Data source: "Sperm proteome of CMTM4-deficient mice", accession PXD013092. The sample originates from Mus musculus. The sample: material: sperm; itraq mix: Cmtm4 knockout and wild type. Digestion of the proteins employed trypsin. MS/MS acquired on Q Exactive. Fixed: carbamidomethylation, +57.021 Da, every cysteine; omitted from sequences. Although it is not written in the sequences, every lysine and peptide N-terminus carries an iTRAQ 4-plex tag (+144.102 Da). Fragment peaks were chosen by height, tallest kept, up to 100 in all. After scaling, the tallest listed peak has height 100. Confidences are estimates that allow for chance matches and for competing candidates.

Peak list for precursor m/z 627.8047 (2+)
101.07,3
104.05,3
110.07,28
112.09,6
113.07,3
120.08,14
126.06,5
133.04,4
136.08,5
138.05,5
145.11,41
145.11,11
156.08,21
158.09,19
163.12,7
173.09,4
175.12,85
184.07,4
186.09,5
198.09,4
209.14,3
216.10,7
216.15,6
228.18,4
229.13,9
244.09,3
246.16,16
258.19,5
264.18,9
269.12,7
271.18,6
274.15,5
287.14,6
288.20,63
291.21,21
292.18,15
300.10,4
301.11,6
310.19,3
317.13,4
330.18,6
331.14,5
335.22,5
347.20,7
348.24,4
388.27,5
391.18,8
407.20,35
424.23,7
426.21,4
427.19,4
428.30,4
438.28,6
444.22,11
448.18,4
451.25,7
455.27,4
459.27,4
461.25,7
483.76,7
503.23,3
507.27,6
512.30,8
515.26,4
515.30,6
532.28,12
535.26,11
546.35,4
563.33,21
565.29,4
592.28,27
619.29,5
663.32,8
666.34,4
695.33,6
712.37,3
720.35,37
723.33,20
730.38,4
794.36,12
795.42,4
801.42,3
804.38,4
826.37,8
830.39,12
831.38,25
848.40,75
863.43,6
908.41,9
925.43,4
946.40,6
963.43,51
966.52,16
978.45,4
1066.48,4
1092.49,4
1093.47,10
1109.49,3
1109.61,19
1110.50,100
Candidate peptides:
#1 FN(+0.98)QGMANTAR, 99%
PTMs: deamidation on N2
Chemical formula: C49[13C]3H83N16[15N]O17S
Calculated mass: 1253.5945 Da
Precursor error: +0.3 ppm
Bond coverage: 9 of 9
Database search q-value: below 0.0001
From protein: Protein disulfide isomerase Creld2 (Creld2, Q9CYA0)
Observed mass: 1253.595 Da
Stretches of unproven order: none
Peak annotations: 175.12 = y1, 246.16 = y2, 347.20 = y3, 461.25 = y4, 532.28 = y5, 663.32 = y6, 720.35 = y7, 848.40 = y8, 963.43 = y9, 292.18 = b1, 407.20 = b2, 535.26 = b3, 592.28 = b4, 723.33 = b5, 794.36 = b6, 908.41 = b7, 158.09 = y1-NH3, 229.13 = y2-NH3, 330.18 = y3-NH3, 444.22 = y4-NH3, 515.26 = y5-NH3, 830.39 = y8-H2O, 831.38 = y8-NH3, 946.40 = y9-NH3, 264.18 = a1, 507.27 = a3, 695.33 = a5, 619.29 = precursor-NH3^2, 173.09 = internal TA, 186.09 = internal QG, 198.09 = internal NT-H2O, 216.10 = internal NT, 244.09 = internal N(+0.98)Q, 269.12 = internal ANT-H2O, 287.14 = internal ANT, 301.11 = internal N(+0.98)QG, 317.13 = internal QGM, 101.07 = imm Q, 104.05 = imm M, 112.09 = imm R-NH3, 120.08 = imm F, 145.11 = intact tag